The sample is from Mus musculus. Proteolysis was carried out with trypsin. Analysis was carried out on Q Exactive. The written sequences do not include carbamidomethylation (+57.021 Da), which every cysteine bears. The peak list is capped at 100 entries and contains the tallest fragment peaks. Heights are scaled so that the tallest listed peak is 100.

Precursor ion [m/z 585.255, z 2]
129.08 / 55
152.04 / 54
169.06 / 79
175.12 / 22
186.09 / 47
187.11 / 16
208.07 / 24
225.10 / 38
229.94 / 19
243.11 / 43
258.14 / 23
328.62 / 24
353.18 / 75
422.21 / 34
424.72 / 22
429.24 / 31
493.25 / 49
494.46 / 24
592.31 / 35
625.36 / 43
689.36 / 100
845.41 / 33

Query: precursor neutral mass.
Applying (m/z − 1.00728) × 2 yields 1168.495 Da.

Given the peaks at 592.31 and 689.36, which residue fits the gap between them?
Difference 97.05, in line with proline (P) (residue mass 97.05).

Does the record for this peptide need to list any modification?
Yes, it bears phosphorylation on S5 and oxidation on M9.

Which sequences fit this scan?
{"GQGAS(ph)PVAM(ox)QK": 0.99}

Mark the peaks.
422.21 -> y3, 493.25 -> y4, 592.31 -> y5, 689.36 -> y6, 186.09 -> b2, 243.11 -> b3, 258.14 -> y2-NH3, 429.24 -> y4-CH4SO, 625.36 -> y6-CH4SO, 169.06 -> b2-NH3, 225.10 -> b3-H2O